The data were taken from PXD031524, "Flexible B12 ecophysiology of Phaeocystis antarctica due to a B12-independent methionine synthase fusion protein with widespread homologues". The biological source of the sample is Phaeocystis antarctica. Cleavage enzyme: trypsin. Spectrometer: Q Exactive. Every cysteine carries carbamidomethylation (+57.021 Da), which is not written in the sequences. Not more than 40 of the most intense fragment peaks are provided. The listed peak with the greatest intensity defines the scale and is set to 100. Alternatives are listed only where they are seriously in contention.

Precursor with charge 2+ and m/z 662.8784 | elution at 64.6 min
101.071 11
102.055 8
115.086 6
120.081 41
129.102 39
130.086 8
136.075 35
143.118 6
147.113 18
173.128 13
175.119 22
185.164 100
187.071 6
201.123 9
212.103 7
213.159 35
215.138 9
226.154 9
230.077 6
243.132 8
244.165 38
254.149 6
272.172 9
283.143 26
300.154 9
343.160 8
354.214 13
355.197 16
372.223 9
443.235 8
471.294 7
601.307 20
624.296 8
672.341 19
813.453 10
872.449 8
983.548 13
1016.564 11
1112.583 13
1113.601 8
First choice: VIEGLDNLVQPK [0.99]
Modified residues: none; Chemical formula: C59H101N15O19; Theoretical neutral mass: 1323.7398 Da; Matched intensity: 60%; Bonds covered: 7 of 11; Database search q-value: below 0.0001; Protein's organism: Phaeocystis antarctica; Observed mass: 1323.742 Da; Order taken from the database: V1-I2, G4-L5, D6-L8
Fragment annotation:
imm. Q 101.07
imm. E 102.06
y(1)-H2O 129.10
y(1)-NH3 130.09
y(1) 147.11
a(2) 185.16
EG internal 187.07
b(2) 213.16
IE-CO internal 215.14
y(2)-H2O 226.15
DN internal 230.08
IE internal 243.13
y(2) 244.17
IEG internal 300.15
LDN internal 343.16
y(3)-H2O 354.21
y(3)-NH3 355.20
y(3) 372.22
y(4) 471.29
y(7) 813.45
y(9) 983.55
y(10) 1112.58